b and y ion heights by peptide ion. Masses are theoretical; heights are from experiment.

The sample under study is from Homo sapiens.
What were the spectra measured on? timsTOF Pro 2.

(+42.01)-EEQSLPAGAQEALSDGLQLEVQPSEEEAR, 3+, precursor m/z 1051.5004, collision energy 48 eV
587.273	70	y10++
633.284	45	y5+
643.815	65	y11++
707.844	100	y12++
720.316	57	y6+
893.926	51	y16++
925.426	62	b9+
1044.496	56	y9+
1053.485	37	b10+
1173.538	32	y10+
1286.622	36	y11+
1319.154	41	y25++
1362.670	6	y26++
1414.681	32	y12+

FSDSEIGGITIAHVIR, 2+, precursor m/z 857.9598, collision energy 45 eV
350.135	36	b3+
387.271	25	y3+
437.167	34	b4+
524.330	27	y4+
566.209	40	b5+
595.367	17	y5+
679.293	36	b6+
708.452	4	y6+
736.315	21	b7+
793.336	20	b8+
809.499	38	y7+
906.420	29	b9+
922.583	21	y8+
979.605	100	y9+
1007.468	20	b10+
1036.626	63	y10+
1149.710	18	y11+
1191.589	23	b12+
1278.753	27	y12+
1328.648	19	b13+
1365.785	26	y13+

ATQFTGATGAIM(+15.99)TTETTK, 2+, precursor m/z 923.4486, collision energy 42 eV
349.208	44	y3+
448.219	34	b4+
549.267	35	b5+
579.298	29	y5+
677.325	40	b7+
778.373	23	b8+
827.382	26	y7+
835.394	21	b9+
940.466	45	y8+
1068.524	100	y10+
1166.551	31	b12+
1169.572	23	y11+
1297.630	6	y13+
1368.646	18	b14+
1545.746	65	y15+

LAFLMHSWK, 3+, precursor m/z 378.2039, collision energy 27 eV
279.145	93	y4++
332.197	62	b3+
333.192	100	y2+
420.224	42	y3+
557.283	30	y4+
688.324	81	y5+
801.408	88	y6+
948.476	38	y7+